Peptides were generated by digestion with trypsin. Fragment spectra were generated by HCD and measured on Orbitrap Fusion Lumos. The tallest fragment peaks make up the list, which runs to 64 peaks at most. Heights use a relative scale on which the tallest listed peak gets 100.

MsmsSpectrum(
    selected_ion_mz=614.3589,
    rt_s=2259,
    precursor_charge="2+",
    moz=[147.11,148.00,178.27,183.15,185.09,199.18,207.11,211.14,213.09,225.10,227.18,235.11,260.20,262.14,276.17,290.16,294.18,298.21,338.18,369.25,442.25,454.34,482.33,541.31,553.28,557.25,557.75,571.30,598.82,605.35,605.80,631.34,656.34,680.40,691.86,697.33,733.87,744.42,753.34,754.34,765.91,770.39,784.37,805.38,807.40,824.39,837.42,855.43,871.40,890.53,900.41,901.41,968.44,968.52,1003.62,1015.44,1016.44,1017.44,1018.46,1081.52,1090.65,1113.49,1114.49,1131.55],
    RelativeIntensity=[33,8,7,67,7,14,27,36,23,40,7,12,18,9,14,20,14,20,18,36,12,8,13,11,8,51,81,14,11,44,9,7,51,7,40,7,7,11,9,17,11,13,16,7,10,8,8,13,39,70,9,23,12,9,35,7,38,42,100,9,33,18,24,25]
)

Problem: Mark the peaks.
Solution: 147.11 is y1; 260.20 is y2; 680.40 is y6; 890.53 is y8; 1003.62 is y9; 1090.65 is y10; 225.10 is b2; 338.18 is b3; 855.43 is b8; 968.52 is b9; 541.31 is b10(2+); 837.42 is b8-H2O; 605.35 is precursor-H2O(2+); 631.34 is PLGSYL internal

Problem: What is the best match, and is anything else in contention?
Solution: HSLPLGSYLLK
Est. probability: 99%
Other candidates: -

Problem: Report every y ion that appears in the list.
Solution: y1, y2, y6, y8, y9 and y10.

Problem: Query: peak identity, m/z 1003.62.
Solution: It is y9 at m/z 1003.62: the last 9 residues (LPLGSYLLK), charge 1+.

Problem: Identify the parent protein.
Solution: Pleckstrin homology domain-containing family G member 1 (PLEKHG1, Q9ULL1, Homo sapiens), residues 237 to 247; number of other genes with the same peptide: 3.